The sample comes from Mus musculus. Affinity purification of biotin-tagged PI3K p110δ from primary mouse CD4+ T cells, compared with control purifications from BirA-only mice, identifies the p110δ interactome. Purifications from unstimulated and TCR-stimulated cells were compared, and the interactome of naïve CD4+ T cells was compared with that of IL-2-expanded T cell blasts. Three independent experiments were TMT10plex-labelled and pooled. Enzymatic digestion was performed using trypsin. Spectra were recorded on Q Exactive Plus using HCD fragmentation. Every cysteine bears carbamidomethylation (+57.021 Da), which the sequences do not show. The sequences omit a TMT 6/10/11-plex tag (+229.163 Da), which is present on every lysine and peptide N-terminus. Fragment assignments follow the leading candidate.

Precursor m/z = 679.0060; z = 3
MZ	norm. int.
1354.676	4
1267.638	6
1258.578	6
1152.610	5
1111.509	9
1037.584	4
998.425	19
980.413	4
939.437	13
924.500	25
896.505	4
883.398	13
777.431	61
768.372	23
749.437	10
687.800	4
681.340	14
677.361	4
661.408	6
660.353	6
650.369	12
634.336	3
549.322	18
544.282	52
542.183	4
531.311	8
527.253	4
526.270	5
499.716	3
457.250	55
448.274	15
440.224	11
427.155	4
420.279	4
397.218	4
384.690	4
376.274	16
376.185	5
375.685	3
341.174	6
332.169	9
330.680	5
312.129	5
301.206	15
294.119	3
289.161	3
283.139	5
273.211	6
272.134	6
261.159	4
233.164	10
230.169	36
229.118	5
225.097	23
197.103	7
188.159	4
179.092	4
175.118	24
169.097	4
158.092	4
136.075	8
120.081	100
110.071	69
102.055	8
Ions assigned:
- y1 +R, 175.12
- y2 +N, 289.16
- y4 +PA, 457.25
- y5 +S, 544.28
- y6 +H, 681.34
- y6(2+), 341.17
- y7 +S, 768.37
- y7(2+), 384.69
- y8 +D, 883.40
- y9 +D, 998.43
- y9(2+), 499.72
- y10 +L, 1111.51
- y11 +F, 1258.58
- b1 +A, 301.21
- b2 +F, 448.27
- b3 +T, 549.32
- b5 +EV, 777.43
- b6 +F, 924.50
- b7 +L, 1037.58
- b8 +D, 1152.61
- b9 +D, 1267.64
- b10 +S, 1354.68
- y1-NH3, 158.09
- y2-NH3, 272.13
- y4-NH3, 440.22
- y5-H2O, 526.27
- y5-NH3, 527.25
- y6-H2O(2+), 332.17
- y7-H2O(2+), 375.69
- y9-H2O, 980.41
- b3-H2O, 531.31
- b4-H2O, 660.35
- a1, 273.21
- a2, 420.28
- a5, 749.44
- a6, 896.51
- int. PA, 169.10
- int. SH-CO, 197.10
- int. SH, 225.10
- int. EV, 229.12
- int. FL-CO, 233.16
- int. FL, 261.16
- int. PAN, 283.14
- int. SHS-H2O, 294.12
- int. SHS, 312.13
- int. EVF, 376.19
- int. DSHS, 427.16
- imm. E, 102.06
- imm. H, 110.07
- imm. F, 120.08
- whole tag, 230.17
Candidates:
* AFTEVFLDDSHSPANR, probability 99%
Modifications: only the fixed ones | Elemental formula: C87[13C]4H136N23[15N]O29 | Calculated monoisotopic mass: 2034.0010 Da | Error: -2.4 ppm | Bond coverage: 13 of 15 | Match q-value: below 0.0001 | Protein: Autophagy-related protein 2 homolog B (Atg2b, Q80XK6) | Location: 723-738 | Observed mass: 2033.996 Da | Residues the ladder does not order: E4-V5, P13-A14